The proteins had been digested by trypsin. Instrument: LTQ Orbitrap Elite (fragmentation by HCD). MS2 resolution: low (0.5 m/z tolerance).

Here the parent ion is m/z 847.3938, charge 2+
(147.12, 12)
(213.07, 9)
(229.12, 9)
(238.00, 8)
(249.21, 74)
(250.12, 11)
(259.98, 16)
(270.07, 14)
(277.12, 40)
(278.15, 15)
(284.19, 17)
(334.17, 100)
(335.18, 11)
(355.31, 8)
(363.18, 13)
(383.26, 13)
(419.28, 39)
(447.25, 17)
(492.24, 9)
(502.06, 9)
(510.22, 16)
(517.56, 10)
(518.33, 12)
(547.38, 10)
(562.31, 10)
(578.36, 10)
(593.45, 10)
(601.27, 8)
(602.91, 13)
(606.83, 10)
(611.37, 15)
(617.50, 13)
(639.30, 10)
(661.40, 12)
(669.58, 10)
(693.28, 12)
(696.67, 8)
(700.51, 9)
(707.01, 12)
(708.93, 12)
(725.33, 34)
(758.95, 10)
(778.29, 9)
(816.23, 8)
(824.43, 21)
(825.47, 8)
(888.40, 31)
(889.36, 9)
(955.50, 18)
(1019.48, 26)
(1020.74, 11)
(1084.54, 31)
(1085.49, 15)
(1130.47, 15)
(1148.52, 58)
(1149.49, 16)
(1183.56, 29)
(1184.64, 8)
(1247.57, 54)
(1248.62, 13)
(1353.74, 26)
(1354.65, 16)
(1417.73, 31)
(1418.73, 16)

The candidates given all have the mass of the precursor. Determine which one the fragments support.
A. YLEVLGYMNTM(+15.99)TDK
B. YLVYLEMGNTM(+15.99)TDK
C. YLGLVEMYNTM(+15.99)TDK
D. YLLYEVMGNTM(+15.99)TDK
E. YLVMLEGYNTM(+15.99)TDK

C

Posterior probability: 99%
Annotation: 147.12: y1, 363.18: y3, 510.22: y4, 611.37: y5, 725.33: y6, 888.40: y7, 1019.48: y8, 1148.52: y9, 1247.57: y10, 1417.73: y12, 277.12: b2, 334.17: b3, 447.25: b4, 492.24: y4-H2O, 1130.47: y9-H2O, 249.21: a2, 419.28: a4, 518.33: a5, 889.36: y7 M+1, 1149.49: y9 M+1, 1248.62: y10 M+1, 1418.73: y12 M+1